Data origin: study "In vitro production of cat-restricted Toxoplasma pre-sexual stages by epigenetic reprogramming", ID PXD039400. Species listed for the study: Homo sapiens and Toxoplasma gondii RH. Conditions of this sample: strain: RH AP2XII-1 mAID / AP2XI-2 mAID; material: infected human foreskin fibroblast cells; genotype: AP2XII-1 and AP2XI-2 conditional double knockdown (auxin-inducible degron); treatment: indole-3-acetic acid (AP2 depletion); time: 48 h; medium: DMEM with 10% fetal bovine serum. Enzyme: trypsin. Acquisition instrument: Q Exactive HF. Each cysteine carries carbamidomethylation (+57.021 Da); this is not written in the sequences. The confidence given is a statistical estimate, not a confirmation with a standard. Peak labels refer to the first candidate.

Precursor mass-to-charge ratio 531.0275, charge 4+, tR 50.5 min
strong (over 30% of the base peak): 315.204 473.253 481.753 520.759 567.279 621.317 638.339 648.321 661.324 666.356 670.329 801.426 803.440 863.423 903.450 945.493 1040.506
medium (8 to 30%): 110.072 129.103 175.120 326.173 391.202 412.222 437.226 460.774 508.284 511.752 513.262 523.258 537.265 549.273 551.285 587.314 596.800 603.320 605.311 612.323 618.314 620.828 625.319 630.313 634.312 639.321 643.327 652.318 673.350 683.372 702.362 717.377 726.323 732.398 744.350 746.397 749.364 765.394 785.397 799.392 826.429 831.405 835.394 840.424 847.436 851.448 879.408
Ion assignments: 315.204 is y3+ +PAK, 673.350 is y6+ +ETQ, 903.450 is y8+ +TE, 1040.506 is y9+ +H, 520.759 is y9++, 670.329 is y12++ +EGI, 513.262 is y14+++ +VV, 683.372 is b6+, 129.103 is y1-H2O+, 511.752 is y9-H2O++, 596.800 is y11-H2O++, 661.324 is y12-H2O++, 567.279 is b5-NH3+, 666.356 is b6-NH3+, 831.405 is b15-NH3++, 326.173 is PEV internal, 110.072 is Imm-H
Candidate: QTKPEVVEGIHTEETQPAK
Estimated probability: 0.90
Molecular formula: C91H149N25O33 | Calculated mass: 2120.0750 Da | Precursor error: +2.8 ppm | Intensity explained: 32% | Backbone bonds with an ion: 7 of 18 | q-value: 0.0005 | Protein: 5'-nucleotidase, C-terminal domain-containing protein (BN1205_037480, B6KST4) | Protein positions: 419-437 | Organism: Toxoplasma gondii | Order not fixed by the main ion series: Q1-E5, E8-I10, T12-E13, E14-Q16, P17-K19